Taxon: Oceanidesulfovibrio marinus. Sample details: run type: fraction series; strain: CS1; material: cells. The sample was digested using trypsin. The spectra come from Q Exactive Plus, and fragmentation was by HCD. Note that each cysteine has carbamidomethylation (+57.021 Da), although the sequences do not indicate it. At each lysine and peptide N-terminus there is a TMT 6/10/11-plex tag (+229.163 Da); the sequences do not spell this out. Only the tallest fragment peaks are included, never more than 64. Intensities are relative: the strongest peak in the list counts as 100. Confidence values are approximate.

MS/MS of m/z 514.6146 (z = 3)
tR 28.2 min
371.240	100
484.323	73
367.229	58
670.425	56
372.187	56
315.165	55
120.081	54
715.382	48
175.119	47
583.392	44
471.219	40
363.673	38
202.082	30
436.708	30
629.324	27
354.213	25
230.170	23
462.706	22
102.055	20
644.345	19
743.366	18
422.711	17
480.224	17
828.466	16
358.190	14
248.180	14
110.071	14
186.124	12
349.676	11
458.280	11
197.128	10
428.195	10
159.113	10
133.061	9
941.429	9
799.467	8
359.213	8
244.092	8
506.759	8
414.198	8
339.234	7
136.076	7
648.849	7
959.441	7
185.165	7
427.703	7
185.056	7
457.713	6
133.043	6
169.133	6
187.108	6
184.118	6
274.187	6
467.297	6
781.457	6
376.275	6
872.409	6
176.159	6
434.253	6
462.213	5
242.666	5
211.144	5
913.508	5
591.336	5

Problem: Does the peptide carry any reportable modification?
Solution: No, none to report.

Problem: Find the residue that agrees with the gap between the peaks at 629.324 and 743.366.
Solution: The residue mass of asparagine (N) is 114.043, which matches the gap of 114.042.

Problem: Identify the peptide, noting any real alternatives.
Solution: HFDNESVLPVR (0.99)

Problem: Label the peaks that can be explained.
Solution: {"102.055": "immonium E", "110.071": "immonium H", "120.081": "immonium F", "159.113": "int SV-CO", "169.133": "int PV-CO", "175.119": "y1", "184.118": "b1^2+", "186.124": "y3^2+", "187.108": "int SV", "197.128": "int PV", "211.144": "int LP", "230.170": "tag ion", "242.666": "y4^2+", "244.092": "int NE", "274.187": "y2", "315.165": "b3^2+", "339.234": "a1", "354.213": "y3-NH3", "363.673": "b4-NH3^2+", "367.229": "b1", "371.240": "y3", "372.187": "b4^2+", "427.703": "b5-H2O^2+", "428.195": "b5-NH3^2+", "436.708": "b5^2+", "467.297": "y4-NH3", "471.219": "b6-H2O^2+", "480.224": "b6^2+", "484.323": "y4", "583.392": "y5", "629.324": "b3", "670.425": "y6", "743.366": "b4", "781.457": "y7-H2O", "799.467": "y7", "872.409": "b5", "913.508": "y8", "941.429": "b6-H2O", "959.441": "b6"}

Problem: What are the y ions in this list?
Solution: y1, y2, y3, y4, y5, y6, y7 and y8.